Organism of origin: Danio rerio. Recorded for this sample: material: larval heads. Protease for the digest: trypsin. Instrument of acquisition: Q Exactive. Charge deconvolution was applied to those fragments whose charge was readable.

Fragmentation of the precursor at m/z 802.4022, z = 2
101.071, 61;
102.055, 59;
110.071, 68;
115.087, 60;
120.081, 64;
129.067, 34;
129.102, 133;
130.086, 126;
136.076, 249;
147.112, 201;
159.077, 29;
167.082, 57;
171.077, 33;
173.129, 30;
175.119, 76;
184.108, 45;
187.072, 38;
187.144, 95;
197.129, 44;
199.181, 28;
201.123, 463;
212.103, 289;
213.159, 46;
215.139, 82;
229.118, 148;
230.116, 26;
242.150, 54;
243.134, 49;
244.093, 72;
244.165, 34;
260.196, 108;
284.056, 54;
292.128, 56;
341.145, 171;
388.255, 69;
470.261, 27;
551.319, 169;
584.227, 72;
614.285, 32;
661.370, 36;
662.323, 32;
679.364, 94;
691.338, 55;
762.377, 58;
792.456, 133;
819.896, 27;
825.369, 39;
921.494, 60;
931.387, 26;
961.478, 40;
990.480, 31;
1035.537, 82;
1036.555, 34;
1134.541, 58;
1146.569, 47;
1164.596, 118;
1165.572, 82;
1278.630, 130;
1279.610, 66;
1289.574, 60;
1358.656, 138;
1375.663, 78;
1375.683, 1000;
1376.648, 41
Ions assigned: y1 = 147.112, y2 = 260.196, y3 = 388.255, y4 = 551.319, y5 = 679.364, y6 = 792.456, y7 = 921.494, y8 = 1035.537, y9 = 1164.596, y10 = 1278.630, y11 = 1375.683, b2 = 229.118, y1-H2O = 129.102, y1-NH3 = 130.086, y9-H2O = 1146.569, y11-NH3 = 1358.656, a2 = 201.123, PN-CO internal = 184.108, PN internal = 212.103, EL-CO internal = 215.139, LQ internal = 242.150, EL internal = 243.134, NE internal = 244.093, QY internal = 292.128, PNE internal = 341.145, PNENE internal = 584.227, immonium Q = 101.071, immonium E = 102.055, immonium Y = 136.076
Likeliest peptide: DIPNENELQYQIK (confident)
Modifications: none
Theoretical neutral mass: 1602.7890 Da
Species: Danio rerio
Observed mass: 1602.790 Da